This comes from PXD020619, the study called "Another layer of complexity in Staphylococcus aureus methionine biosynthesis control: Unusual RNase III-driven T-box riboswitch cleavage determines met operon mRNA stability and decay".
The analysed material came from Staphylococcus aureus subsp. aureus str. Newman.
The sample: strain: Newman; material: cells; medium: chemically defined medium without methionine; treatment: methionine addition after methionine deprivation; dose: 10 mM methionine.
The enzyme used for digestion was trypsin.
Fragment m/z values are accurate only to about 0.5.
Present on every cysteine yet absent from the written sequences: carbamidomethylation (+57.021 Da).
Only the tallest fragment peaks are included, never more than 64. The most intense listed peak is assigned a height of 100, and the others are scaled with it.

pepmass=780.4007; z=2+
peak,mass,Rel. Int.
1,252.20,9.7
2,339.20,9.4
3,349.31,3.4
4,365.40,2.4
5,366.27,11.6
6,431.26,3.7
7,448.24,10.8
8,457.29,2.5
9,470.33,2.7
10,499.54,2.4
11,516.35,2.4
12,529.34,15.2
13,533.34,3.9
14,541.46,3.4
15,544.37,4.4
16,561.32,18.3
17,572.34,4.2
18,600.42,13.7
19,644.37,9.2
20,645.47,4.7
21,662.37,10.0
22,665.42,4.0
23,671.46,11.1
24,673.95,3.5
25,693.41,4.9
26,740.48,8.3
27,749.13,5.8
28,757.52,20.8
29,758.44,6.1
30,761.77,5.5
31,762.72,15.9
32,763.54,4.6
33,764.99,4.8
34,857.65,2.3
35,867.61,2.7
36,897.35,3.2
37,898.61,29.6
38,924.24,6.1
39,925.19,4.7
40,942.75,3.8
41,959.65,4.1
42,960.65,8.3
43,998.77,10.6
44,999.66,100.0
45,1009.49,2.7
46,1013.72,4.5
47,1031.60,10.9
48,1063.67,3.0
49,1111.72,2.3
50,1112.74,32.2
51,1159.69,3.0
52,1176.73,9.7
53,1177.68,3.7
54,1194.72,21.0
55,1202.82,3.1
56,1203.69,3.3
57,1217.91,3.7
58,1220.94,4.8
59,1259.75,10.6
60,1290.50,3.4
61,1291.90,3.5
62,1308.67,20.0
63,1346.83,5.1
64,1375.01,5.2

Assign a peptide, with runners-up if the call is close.
NADFITINAAYNPK(+8)
Reliability: 0.99

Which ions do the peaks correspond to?
y2 at 252.20, y3-NH3 at 349.31, y3 at 366.27, b4-NH3 at 431.26, b4 at 448.24, y4 at 529.34, a5 at 533.34, b5-NH3 at 544.37, b5 at 561.32, y5 at 600.42, b6-H2O at 644.37, b6 at 662.37, y6 at 671.46, b7-H2O at 757.52, y8 at 898.61, b9 at 960.65, y9 at 999.66, b10-H2O at 1013.72, b10 at 1031.60, y10 at 1112.74, b11-H2O at 1176.73, b11 at 1194.72, y11 at 1259.75, b12 at 1308.67

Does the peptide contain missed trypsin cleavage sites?
No, none.

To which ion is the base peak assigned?
The peak at m/z 999.66 is assigned to y9, which represents the last 9 residues (TINAAYNPK), charge 1+.

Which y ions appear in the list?
y2, y3, y4, y5, y6, y8, y9, y10 and y11.